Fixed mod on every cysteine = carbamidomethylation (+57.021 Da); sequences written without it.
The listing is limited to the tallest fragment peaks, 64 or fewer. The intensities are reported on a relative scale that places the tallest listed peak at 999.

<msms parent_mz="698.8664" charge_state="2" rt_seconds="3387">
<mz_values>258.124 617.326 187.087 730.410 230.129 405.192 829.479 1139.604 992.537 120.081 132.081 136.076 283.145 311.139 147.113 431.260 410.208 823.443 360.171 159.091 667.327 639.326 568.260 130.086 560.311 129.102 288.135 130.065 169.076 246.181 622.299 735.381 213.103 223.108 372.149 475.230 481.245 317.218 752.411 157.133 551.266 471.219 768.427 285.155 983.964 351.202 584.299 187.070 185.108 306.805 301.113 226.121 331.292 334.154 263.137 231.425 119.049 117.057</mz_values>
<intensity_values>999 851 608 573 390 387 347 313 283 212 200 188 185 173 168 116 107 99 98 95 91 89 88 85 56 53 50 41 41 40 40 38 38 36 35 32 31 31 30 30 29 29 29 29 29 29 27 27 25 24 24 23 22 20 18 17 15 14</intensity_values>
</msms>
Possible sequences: {"AWFYVLGENAVK": "99%"}
Formula: C68H97N15O17
Share of listed intensity explained: 77%
Protein: WD repeat-containing protein 19 (WDR19, Q8NEZ3)
Precursor neutral mass: 1395.718 Da
Order not fixed by the main ion series: A1-W2, G7-E8
Peak labels:
258.12: b2
617.33: y6
730.41: y7
230.13: a2
405.19: b3
829.48: y8
1139.60: y10
992.54: y9
120.08: imm. F
136.08: imm. Y
283.15: FY-CO internal
311.14: FY internal
147.11: y1
431.26: y4
410.21: FYV internal
159.09: imm. W
667.33: b5
639.33: a5
568.26: b4
130.09: y1-NH3
129.10: y1-H2O
246.18: y2
372.15: GENA internal
317.22: y3
285.16: NAV internal
187.07: GE internal
301.11: GEN internal
334.15: WF internal
263.14: YV internal

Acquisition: Species sampled: Homo sapiens. Proteins were digested with trypsin. The fragmentation method was HCD.